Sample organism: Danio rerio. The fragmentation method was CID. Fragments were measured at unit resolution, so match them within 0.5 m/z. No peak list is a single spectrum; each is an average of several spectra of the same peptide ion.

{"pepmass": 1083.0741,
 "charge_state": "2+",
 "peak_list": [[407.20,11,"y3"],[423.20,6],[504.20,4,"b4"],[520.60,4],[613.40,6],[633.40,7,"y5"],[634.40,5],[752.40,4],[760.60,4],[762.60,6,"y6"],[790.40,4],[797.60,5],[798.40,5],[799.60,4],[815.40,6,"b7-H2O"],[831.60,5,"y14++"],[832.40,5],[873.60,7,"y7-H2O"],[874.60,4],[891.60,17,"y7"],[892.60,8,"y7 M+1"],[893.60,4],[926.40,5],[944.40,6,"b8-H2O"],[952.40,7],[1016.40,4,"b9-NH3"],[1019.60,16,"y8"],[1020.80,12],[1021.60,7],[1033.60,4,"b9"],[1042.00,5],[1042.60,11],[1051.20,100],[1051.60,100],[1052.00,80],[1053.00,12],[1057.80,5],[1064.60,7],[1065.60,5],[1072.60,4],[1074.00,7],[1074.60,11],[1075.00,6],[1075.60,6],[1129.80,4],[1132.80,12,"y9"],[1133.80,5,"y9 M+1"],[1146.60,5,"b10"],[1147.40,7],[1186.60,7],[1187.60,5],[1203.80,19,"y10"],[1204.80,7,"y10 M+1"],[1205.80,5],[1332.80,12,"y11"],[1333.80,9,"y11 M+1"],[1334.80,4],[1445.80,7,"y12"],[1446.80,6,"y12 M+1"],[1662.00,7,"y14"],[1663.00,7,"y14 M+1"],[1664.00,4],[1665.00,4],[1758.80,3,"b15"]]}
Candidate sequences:
1) M[Oxidation]NLESEIEALKEELIFLK [0.99]
Mods: oxidation on M1
Chemical formula: C97H161N21O32S